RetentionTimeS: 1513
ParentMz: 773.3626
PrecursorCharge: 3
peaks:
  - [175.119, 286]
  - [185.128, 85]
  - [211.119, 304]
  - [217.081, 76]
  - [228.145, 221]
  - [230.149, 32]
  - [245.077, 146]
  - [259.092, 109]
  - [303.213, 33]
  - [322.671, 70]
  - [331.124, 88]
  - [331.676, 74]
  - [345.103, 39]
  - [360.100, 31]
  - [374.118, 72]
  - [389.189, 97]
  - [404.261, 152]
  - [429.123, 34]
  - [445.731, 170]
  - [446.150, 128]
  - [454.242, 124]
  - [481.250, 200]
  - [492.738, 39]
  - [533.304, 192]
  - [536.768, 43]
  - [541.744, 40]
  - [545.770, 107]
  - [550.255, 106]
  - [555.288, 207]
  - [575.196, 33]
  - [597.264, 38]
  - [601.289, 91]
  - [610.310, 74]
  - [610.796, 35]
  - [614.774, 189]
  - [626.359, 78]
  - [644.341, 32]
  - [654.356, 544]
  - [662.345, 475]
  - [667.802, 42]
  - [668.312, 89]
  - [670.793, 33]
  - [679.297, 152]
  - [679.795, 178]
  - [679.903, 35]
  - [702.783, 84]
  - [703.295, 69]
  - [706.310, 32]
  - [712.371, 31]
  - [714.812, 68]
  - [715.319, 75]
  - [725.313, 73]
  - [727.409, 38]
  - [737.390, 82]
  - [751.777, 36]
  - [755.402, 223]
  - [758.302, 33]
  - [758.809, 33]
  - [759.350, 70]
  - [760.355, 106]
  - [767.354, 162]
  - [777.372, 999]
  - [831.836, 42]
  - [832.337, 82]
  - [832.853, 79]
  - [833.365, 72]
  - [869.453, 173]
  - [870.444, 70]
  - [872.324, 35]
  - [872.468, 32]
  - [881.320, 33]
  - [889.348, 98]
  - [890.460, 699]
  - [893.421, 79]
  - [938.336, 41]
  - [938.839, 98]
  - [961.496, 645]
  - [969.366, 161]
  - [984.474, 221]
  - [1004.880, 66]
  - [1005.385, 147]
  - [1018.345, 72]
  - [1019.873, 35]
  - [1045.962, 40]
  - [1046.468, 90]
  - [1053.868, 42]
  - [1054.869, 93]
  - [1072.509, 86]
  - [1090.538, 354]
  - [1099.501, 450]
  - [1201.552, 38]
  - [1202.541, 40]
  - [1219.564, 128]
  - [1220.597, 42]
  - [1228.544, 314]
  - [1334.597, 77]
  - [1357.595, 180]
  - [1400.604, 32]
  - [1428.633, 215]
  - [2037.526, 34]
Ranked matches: {"ARPETVTNDDEEALDEETKR": 0.99}
Error: -0.4 ppm | Cleavages seen: 17 of 19 | Protein match: RNA-binding protein 25 (RBM25, P49756) | Measured neutral mass: 2317.066 Da
Matched peaks: 175.12: y1 | 303.21: y2 | 404.26: y3 | 533.30: y4 | 662.35: y5 | 331.68: y5^2+ | 777.37: y6 | 389.19: y6^2+ | 890.46: y7 | 445.73: y7^2+ | 961.50: y8 | 481.25: y8^2+ | 1090.54: y9 | 545.77: y9^2+ | 1219.56: y10 | 1334.60: y11 | 667.80: y11^2+ | 725.31: y12^2+ | 832.85: y14^2+ | 1045.96: y18^2+ | 228.15: b2 | 454.24: b4 | 555.29: b5 | 654.36: b6 | 755.40: b7 | 869.45: b8 | 984.47: b9 | 492.74: b9^2+ | 1099.50: b10 | 550.26: b10^2+ | 1228.54: b11 | 614.77: b11^2+ | 1357.60: b12 | 679.30: b12^2+ | 1428.63: b13 | 714.81: b13^2+ | 644.34: y5-H2O | 322.67: y5-H2O^2+ | 760.36: y6-NH3 | 536.77: y9-H2O^2+ | 1201.55: y10-H2O | 1202.54: y10-NH3 | 601.29: y10-H2O^2+ | 211.12: b2-NH3 | 737.39: b7-H2O | 541.74: b10-NH3^2+ | 706.31: b13-NH3^2+ | 626.36: a6 | 727.41: a7 | 767.35: precursor-H2O^3+ | 185.13: int AL | 217.08: int DE-CO | 230.15: int TK | 245.08: int DE | 259.09: int EE | 331.12: int TND | 345.10: int NDD | 360.10: int DDE | 374.12: int DEE | 446.15: int TNDD | 679.80: b12^2+ 13C | 715.32: b13^2+ 13C | 1046.47: y18^2+ 13C

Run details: The sample material stems from Homo sapiens. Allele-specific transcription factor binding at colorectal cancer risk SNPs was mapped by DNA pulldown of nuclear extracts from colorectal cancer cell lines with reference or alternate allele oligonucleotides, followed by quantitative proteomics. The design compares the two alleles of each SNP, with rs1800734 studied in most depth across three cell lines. Dissociation method: HCD.